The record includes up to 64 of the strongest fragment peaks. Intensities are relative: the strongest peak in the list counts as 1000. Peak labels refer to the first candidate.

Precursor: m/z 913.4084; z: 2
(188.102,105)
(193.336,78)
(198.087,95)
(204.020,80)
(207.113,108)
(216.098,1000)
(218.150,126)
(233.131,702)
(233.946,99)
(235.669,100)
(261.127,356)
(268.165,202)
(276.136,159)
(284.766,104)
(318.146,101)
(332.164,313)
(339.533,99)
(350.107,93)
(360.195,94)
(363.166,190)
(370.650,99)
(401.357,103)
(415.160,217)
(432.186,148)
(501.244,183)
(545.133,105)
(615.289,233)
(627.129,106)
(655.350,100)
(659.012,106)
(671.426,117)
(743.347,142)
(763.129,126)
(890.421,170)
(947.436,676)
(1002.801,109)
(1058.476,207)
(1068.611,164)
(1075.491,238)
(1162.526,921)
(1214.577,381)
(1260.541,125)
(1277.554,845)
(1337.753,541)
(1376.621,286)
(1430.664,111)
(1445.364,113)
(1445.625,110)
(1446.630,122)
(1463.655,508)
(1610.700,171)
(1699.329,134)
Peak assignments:
216.10  b_2
1162.53  y_9
1277.55  y_10
947.44  y_7
1463.66  y_12
1376.62  y_11
1075.49  y_8
615.29  y_4
1058.48  y_8-NH3
363.17  b_3
501.24  y_3
890.42  y_6
276.14  internal-FQ
432.19  b_4-H2O
743.35  y_5
1446.63  y_12-NH3
188.10  a_2
198.09  b_2-H2O
Candidate: TNFSVDSQGFQNYYR
Certainty: secure
PTMs: none
Molecular formula: C81H112N22O27
Precursor error: -2.5 ppm
Share of listed intensity explained: 52%
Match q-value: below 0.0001
Taxon: Chlorobaculum tepidum
Order not shown by the fragments: T1-N2, Y13-R15

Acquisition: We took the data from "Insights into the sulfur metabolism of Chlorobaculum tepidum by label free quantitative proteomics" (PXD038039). Taxon: Chlorobaculum tepidum TLS. Sample conditions: material: whole cell lysate; time: 40 hours post incubation. The sample was digested using trypsin. Acquired with HCD fragmentation.